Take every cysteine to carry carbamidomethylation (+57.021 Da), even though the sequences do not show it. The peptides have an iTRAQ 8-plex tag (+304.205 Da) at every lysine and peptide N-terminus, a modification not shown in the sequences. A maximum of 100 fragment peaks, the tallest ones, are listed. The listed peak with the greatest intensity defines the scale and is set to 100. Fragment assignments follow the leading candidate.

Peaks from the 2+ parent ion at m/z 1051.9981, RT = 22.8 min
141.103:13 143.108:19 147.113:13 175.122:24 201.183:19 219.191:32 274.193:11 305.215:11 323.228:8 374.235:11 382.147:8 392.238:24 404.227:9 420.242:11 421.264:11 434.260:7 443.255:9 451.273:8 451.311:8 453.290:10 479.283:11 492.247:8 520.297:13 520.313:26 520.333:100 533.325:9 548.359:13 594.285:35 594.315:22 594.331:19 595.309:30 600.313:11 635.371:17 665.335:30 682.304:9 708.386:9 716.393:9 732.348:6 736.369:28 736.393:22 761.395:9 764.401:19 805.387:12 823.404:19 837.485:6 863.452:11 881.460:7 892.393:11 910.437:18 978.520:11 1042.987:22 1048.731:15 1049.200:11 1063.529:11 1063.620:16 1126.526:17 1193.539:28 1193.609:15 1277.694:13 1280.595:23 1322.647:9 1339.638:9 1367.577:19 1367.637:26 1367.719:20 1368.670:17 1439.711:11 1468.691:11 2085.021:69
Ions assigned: {"y1": 175.122, "y2": 274.193, "y3": 421.264, "y4": 520.333, "y6": 764.401, "y7": 863.452, "y10": 1193.609, "y11": 1280.595, "y12": 1367.637, "b1": 392.238, "b2": 479.283, "b3": 594.315, "b4": 665.335, "b5": 736.369, "b6": 823.404, "b7": 910.437, "b9": 1126.526, "b11": 1339.638, "b12": 1468.691, "y3-NH3": 404.227, "b6-H2O": 805.387, "a5": 708.386, "parent-H2O++": 1042.987, "cleaved tag": 305.215}
Suggested sequence: SSDAASSSENVEDVFVR
Confidence in the match: 99%
Molecular formula: C80[13C]7H139N24[15N]O35; Calculated monoisotopic mass: 2102.0071 Da; Error: -12.1 ppm; Bonds covered: 15 of 16; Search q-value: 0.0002; Precursor neutral mass: 2101.982 Da

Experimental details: The sample is from Arachis hypogaea. Experimental condition: run type: fraction series; material: shell; extract: high-pH reversed-phase peptide fraction; itraq channels: mixed treatment conditions. Enzyme: trypsin. The peptides were measured on TripleTOF 5600.